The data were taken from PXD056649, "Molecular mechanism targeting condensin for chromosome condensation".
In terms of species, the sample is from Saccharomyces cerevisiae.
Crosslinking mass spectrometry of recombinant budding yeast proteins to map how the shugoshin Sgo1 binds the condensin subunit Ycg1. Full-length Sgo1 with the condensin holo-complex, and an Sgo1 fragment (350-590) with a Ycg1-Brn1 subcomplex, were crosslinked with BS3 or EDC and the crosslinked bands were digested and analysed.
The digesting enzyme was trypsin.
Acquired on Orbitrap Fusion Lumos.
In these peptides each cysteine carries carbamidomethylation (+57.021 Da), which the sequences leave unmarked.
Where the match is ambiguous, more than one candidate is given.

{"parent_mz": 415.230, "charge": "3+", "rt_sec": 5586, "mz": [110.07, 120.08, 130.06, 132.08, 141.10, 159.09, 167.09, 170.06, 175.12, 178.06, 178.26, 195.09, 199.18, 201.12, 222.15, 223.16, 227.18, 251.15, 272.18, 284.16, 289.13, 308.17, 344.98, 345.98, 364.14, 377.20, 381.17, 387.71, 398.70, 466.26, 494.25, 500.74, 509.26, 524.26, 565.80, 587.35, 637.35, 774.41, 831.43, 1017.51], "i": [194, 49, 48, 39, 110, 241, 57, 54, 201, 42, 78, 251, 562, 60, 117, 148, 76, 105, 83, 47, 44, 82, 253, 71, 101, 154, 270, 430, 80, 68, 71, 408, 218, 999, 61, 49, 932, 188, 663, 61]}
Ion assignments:
y1: 175.12
y3: 377.20
y4: 524.26
y5: 637.35
y6: 774.41
y6(2+): 387.71
y7: 831.43
y8: 1017.51
y8(2+): 509.26
y9(2+): 565.80
b2: 227.18
y2-NH3: 289.13
y8-NH3(2+): 500.74
a2: 199.18
int. GH-CO: 167.09
int. GH: 195.09
int. HI-CO: 223.16
int. HI: 251.15
int. GHI: 308.17
int. WGH: 381.17
int. LWGH: 494.25
Imm-H: 110.07
Imm-F: 120.08
Imm-W: 159.09
Top hit: LLWGHIFAMR, 0.99
Modifications: none
Elemental formula: C60H90N16O11S
Monoisotopic mass: 1242.6696 Da
Explained intensity: 83%
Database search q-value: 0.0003
Observed mass: 1242.668 Da
Residues the ladder does not order: A8-M9